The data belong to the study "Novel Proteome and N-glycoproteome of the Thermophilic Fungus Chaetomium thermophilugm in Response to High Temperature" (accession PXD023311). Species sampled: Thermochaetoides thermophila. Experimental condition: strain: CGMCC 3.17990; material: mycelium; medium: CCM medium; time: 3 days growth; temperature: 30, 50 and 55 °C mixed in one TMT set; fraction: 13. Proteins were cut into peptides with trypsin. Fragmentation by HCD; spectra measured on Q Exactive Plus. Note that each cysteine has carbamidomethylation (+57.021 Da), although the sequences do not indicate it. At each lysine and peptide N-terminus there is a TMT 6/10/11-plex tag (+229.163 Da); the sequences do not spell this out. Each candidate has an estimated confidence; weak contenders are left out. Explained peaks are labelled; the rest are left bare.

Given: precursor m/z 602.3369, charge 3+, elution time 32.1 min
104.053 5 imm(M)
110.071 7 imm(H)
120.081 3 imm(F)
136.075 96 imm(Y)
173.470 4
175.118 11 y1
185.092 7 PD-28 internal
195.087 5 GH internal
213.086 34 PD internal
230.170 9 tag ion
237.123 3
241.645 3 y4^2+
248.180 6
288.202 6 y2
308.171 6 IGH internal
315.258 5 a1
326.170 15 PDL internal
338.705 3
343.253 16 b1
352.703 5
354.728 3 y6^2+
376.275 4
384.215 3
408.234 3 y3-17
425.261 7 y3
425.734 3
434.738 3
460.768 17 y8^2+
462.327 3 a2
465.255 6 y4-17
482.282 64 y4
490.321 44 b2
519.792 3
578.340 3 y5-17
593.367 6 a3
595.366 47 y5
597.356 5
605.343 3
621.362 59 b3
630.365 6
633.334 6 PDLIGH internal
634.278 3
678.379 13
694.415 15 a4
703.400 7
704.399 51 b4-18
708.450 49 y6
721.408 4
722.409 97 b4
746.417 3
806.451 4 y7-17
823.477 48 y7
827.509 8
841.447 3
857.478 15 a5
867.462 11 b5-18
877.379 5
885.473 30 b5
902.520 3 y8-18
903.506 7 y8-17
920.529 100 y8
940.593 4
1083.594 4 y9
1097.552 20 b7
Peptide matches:
1. LFMTYPDLIGHIR 99%
Modified residues: only the fixed ones | Theoretical neutral mass: 1803.9909 Da | Precursor mass error: -1.1 ppm | Intensity explained: 90% | Bonds covered: 12 of 12 | Source protein: Uridine nucleosidase-like protein (CTHT_0053140, G0SDV6) | Protein positions: 735-747 | Measured neutral mass: 1803.989 Da | Order not shown by the fragments: none